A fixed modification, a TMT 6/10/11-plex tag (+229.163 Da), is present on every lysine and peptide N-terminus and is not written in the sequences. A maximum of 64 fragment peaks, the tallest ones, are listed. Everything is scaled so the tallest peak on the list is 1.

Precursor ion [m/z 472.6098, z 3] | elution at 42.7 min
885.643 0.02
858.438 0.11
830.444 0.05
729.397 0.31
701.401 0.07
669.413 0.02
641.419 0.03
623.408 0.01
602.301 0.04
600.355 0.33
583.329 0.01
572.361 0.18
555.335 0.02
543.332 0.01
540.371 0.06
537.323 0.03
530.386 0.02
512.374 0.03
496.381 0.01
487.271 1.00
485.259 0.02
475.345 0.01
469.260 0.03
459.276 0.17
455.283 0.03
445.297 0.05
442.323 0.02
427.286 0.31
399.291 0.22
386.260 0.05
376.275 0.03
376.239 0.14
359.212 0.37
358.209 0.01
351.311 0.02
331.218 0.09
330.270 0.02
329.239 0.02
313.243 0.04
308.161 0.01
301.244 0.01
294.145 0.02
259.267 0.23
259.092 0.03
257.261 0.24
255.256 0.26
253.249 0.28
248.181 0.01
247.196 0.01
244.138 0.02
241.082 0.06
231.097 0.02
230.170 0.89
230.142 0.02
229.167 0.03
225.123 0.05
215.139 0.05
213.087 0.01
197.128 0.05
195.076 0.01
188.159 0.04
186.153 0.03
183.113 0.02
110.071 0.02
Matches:
* EQIEELS(-h2o)K [0.90]
Modified residues: dehydration on S7 | Precursor error: +0.2 ppm | Bonds covered: 7 of 7 | Precursor neutral mass: 1414.808 Da | Stretches of unproven order: none
Peak annotations: 487.271 b2 | 230.170 cleaved tag | 359.212 b1 | 600.355 b3 | 729.397 b4 | 427.286 y2-H2O | 572.361 a3 | 459.276 a2 | 858.438 b5 | 331.218 a1 | 701.401 a4 | 241.082 int. EE-H2O | 540.371 y3-H2O | 445.297 y2 | 830.444 a5 | 259.092 int. EE | 469.260 b2-H2O | 376.275 y1 | 485.259 int. IEEL | 231.097 int. EE-CO | 183.113 int. LS(-h2o) | 669.413 y4-H2O | 583.329 b3-NH3

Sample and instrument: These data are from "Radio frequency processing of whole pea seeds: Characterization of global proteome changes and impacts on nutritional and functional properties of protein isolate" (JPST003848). Taxonomy: Lathyrus oleraceus subsp. oleraceus. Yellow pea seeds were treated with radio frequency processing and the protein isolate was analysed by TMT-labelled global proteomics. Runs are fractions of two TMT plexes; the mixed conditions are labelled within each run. Experimental condition: material: seed protein isolate. Proteins were digested with trypsin. Mass spectrometer used: Q Exactive.